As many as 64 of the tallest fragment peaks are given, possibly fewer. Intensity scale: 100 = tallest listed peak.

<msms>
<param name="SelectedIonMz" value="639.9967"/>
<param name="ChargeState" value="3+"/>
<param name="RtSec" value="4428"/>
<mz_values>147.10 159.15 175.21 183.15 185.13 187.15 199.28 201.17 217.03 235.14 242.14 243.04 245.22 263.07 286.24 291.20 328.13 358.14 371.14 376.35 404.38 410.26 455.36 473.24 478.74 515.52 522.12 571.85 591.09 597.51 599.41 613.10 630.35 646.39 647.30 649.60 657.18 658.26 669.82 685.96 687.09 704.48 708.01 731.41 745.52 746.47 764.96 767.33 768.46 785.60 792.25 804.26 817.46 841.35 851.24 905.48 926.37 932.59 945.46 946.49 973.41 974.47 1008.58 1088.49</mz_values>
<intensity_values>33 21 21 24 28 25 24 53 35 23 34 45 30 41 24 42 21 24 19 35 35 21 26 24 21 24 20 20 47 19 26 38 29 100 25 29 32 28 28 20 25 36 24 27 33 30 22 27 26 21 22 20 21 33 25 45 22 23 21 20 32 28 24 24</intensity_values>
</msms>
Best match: LKPFLGSSDC[+125.0477]VNQISGK - near certain, 99%
Mods: N-ethylmaleimide on C10
Theoretical neutral mass: 1916.9666 Da
Error: +0.9 ppm
Bond coverage: 9 of 16
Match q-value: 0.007
Order not fixed by the main ion series: L1-K2, P3-L5, G6-S8, N12-Q13, S15-G16
Fragment matches:
- 147.10: y1
- 291.20: y3
- 404.38: y4
- 646.39: y6
- 745.52: y7
- 973.41: y8
- 1088.49: y9
- 242.14: b2
- 599.41: b5
- 945.46: b9
- 473.24: b9++
- 187.15: y2-NH3
- 647.30: y6 13C

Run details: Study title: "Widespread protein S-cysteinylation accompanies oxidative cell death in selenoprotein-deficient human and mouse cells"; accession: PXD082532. The study's record names Homo sapiens and Mus musculus. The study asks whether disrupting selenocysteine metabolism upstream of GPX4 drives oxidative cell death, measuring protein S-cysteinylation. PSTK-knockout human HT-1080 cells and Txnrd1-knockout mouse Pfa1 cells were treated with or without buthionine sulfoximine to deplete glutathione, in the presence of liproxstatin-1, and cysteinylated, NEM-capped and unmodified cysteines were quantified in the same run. Conditions of this sample: extract: in-gel tryptic digest. Proteolytic enzyme: trypsin. MS2 spectra: HCD, acquired on Orbitrap Fusion Lumos. MS2 resolution: low (0.5 m/z tolerance).